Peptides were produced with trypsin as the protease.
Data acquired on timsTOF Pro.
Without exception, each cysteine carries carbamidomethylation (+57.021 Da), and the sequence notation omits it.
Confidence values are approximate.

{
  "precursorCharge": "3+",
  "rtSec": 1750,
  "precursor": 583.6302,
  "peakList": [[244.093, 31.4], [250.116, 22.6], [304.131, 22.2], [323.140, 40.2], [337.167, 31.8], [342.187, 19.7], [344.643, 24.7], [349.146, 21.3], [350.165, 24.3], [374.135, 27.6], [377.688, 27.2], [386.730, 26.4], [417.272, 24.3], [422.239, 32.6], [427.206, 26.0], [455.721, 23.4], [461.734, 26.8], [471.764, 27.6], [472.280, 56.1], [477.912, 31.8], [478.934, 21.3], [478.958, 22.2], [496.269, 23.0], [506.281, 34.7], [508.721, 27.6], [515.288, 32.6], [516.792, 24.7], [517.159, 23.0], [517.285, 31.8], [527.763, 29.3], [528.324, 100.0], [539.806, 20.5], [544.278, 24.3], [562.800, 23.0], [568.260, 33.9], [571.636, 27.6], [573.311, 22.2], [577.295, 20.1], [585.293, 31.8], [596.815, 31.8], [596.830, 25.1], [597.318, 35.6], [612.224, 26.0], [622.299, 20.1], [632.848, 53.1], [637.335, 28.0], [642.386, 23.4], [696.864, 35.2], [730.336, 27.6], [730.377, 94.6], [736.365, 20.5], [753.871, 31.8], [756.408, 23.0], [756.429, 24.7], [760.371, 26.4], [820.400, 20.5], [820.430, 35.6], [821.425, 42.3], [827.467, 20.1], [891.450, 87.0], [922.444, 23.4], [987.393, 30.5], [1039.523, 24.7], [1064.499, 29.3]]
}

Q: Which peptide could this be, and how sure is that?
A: EINEAYSVLSDPQKR (firm)

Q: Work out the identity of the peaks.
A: 422.239: y_7²⁺, 471.764: y_8²⁺, 506.281: y_9-H2O²⁺, 515.288: y_9²⁺, 528.324: y_4, 596.815: y_10²⁺, 597.318: y_10²⁺ M+1, 696.864: y_12²⁺, 730.377: y_6, 753.871: y_13²⁺

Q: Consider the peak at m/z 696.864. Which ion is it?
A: m/z 696.864 = y_12²⁺; the last 12 residues (EAYSVLSDPQKR), charge 2+.